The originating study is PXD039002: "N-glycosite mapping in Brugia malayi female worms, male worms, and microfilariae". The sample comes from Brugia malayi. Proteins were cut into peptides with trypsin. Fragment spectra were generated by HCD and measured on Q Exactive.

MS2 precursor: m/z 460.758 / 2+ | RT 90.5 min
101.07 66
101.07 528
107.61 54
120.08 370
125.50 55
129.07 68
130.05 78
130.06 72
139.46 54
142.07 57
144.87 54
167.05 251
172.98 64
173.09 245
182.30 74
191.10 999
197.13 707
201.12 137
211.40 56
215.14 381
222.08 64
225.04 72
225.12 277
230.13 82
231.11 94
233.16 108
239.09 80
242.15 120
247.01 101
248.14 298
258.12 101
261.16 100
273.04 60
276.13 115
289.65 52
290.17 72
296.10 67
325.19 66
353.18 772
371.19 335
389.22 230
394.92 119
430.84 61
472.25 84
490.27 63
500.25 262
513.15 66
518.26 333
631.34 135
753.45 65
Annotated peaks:
Imm-Q 101.07
Imm-F 120.08
y2-H2O 173.09
y2 191.10
int. VT 201.12
a2 215.14
b2-H2O 225.12
int. FI-CO 233.16
int. IQ 242.15
int. QF-CO 248.14
int. FI 261.16
int. QF 276.13
y3 290.17
b3-H2O 353.18
b3 371.19
int. IQF 389.22
a4 490.27
b4-H2O 500.25
b4 518.26
b5 631.34
Best hit: EIQFIVTA - very strong
PTMs: none | Elemental formula: C43H69N9O13 | Theoretical neutral mass: 919.5015 Da | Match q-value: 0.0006 | Protein: Carbonic anhydrase (Bma-cah-3, A0A0I9N4W9) | Protein's organism: Brugia malayi | Neutral mass: 919.501 Da | Residues whose order the peaks leave open: E1-Q3, T7-A8